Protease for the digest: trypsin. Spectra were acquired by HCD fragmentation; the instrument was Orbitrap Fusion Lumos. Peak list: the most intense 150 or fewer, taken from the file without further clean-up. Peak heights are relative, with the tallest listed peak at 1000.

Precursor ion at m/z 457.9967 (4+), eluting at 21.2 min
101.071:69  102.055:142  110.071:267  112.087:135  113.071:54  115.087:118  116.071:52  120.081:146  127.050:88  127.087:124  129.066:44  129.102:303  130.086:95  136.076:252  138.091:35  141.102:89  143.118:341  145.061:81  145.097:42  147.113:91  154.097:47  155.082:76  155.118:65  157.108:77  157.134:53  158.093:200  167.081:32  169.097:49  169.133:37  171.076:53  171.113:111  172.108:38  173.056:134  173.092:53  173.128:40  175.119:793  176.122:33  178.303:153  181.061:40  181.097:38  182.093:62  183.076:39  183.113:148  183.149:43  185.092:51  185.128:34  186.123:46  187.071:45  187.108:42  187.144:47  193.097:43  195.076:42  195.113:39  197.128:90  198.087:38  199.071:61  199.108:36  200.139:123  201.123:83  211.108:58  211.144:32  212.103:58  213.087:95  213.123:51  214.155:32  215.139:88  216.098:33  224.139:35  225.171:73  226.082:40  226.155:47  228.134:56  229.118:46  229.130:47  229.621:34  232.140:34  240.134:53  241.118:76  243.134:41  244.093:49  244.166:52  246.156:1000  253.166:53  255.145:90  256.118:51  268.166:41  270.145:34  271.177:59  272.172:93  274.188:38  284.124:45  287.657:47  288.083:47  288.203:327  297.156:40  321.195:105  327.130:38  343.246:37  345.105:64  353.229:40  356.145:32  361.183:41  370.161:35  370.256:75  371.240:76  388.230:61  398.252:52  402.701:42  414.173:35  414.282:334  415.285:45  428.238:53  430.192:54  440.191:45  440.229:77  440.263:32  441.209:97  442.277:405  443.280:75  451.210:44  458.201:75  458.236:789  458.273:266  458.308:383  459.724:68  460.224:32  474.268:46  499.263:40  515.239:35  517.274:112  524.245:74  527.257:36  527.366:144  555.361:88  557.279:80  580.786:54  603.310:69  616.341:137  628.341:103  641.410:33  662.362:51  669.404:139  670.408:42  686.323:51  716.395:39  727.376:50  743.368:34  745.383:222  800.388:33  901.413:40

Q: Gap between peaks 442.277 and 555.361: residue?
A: Taking the difference yields 113.084, in agreement with leucine or isoleucine (L/I), residue mass 113.084.

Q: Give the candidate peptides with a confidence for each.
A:
* RLTAINLENTEENRR, almost certain, 99%

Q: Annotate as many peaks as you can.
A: y1 = 175.119; b4 = 442.277; a4 = 414.282; y1-17 = 158.093; a5 = 527.366; imm E = 102.055; b6 = 669.404; imm R-17 = 112.087; b2-17^2 = 127.087; b11^2 = 628.341; b5 = 555.361; y4-17 = 557.279; y1-18 = 157.108; b3 = 371.240; b4 M+1 = 443.280; y8^2 = 524.245; y7^2 = 459.724; y9^2 = 580.786; b2-17 = 253.166; y3-17 = 428.238; y5-17 = 686.323; y4^2 = 287.657; b3^2 = 186.123; a4 M+1 = 415.285; y7-17^2 = 451.210; b6 M+1 = 670.408; y6^2 = 402.701; y7-17 = 901.413; b3-18 = 353.229; a3 = 343.246; y8-18^2 = 515.239; a6 = 641.410; y1 M+1 = 176.122; y7^2 M+1 = 460.224

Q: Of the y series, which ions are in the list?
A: y1, y4, y6, y7, y8 and y9.

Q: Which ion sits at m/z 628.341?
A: m/z 628.341 is labelled b11^2, which refers to the first 11 residues (RLTAINLENTE), charge 2+.